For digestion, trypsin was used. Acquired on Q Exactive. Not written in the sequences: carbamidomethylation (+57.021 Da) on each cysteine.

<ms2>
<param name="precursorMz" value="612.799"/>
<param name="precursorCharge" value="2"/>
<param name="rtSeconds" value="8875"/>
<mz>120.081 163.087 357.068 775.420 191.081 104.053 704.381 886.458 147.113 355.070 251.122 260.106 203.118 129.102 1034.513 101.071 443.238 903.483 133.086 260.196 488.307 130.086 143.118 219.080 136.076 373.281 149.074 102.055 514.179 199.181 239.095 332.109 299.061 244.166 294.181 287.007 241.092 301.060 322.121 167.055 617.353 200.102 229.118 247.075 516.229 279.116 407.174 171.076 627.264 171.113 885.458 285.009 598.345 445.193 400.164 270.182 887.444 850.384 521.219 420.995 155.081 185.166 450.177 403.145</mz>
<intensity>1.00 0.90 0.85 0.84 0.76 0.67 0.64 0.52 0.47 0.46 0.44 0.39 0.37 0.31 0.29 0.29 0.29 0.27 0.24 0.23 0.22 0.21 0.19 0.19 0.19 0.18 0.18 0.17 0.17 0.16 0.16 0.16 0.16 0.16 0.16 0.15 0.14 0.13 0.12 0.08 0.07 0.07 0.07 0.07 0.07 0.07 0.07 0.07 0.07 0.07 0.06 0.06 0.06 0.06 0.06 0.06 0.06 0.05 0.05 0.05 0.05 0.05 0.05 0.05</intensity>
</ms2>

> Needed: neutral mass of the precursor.
The calculation (m/z − 1.00728) × 2 returns 1223.583 Da.

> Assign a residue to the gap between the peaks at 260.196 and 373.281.
Gap 113.085: leucine or isoleucine (L/I), residue mass 113.084.

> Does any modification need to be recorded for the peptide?
Yes, list carbamylation on the N-terminus.

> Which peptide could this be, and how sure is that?
[+43.0058]-FMQASEDLLK (90%)

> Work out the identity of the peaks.
101.071: Imm-Q; 102.055: Imm-E; 104.053: Imm-M; 120.081: Imm-F; 129.102: y1-H2O+; 130.086: y1-NH3+; 147.113: y1+; 163.087: a1+; 191.081: b1+; 200.102: int(QA); 229.118: int(DL); 260.106: int(MQ); 260.196: y2+; 322.121: b2+; 332.109: int(SED); 373.281: y3+; 403.145: int(ASED); 443.238: y8-H2O++; 445.193: int(SEDL); 450.177: b3+; 488.307: y4+; 521.219: b4+; 617.353: y5+; 704.381: y6+; 775.420: y7+; 885.458: y8-H2O+; 886.458: y8-NH3+; 903.483: y8+; 1034.513: y9+

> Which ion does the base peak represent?
The ion observed at m/z 120.081 is Imm-F. It represents the immonium ion of phenylalanine.